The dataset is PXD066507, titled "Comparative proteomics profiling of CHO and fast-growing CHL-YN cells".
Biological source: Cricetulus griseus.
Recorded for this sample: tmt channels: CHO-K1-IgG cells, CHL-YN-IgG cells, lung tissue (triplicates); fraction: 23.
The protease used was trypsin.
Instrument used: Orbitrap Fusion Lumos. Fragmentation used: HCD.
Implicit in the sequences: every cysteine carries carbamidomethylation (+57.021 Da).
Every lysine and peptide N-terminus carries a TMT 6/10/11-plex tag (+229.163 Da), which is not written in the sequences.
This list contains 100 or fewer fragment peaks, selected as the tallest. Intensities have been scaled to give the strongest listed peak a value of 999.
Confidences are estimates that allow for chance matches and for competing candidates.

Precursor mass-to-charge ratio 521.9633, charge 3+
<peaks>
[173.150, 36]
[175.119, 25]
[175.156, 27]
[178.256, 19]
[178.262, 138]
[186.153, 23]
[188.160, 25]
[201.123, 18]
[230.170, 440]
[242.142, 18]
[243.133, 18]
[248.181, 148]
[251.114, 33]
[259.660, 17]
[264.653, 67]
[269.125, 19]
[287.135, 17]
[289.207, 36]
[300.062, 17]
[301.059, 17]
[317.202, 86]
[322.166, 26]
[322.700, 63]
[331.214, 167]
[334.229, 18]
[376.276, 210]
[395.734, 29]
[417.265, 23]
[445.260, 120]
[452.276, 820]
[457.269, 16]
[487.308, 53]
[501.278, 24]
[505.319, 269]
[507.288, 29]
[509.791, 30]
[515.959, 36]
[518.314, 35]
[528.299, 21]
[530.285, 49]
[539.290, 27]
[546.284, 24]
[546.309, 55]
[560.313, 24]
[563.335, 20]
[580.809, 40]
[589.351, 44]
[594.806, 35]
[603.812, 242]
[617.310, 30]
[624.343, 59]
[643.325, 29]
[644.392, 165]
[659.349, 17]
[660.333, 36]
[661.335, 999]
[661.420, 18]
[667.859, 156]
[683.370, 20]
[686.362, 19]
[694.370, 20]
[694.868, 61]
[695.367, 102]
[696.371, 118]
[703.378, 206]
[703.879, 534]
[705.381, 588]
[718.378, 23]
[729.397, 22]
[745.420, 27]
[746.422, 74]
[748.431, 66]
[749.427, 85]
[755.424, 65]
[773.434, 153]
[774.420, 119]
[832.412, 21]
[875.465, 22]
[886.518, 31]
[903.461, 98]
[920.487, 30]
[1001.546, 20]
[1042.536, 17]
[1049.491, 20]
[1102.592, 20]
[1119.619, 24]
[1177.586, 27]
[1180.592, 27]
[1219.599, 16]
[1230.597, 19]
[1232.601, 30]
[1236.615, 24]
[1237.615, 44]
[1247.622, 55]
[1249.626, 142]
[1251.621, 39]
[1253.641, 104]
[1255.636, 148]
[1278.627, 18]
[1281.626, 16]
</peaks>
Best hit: SQTDIEREK
Match confidence: 99%
PTMs: only the fixed ones; Formula: C60[13C]8H116N16[15N]2O23; Calculated monoisotopic mass: 1562.8670 Da; Precursor mass error: +0.7 ppm; Cleavages seen: 8 of 8; Protein: Oxysterol-binding protein (Osbpl3, A0A8C2MEM6); Protein positions: 85-93; Species: Cricetulus griseus; Observed mass: 1562.868 Da; Residues whose order the peaks leave open: none
Fragment matches: 661.335 b4, 452.276 y5++, 230.170 cleaved tag, 505.319 y2, 376.276 y1, 331.214 y3++, 644.392 y3-NH3, 773.434 y4-NH3, 445.260 b2, 774.420 b5, 903.461 b6, 317.202 b1, 746.422 a5, 322.700 y3-NH3++, 624.343 y8++, 546.309 b3, 487.308 y2-H2O, 530.285 b7++, 515.959 prec-H2O+++, 289.207 a1, 594.806 b8++, 518.314 a3, 886.518 y5-NH3, 509.791 y6++, 395.734 y4++, 643.325 b4-H2O, 1119.619 y7, 501.278 y6-NH3++, 560.313 y7++, 417.265 a2, 875.465 a6, 528.299 b3-H2O, 1102.592 y7-NH3, 1001.546 y6-NH3, 661.420 y3, 243.133 int. IE, 1042.536 b7-NH3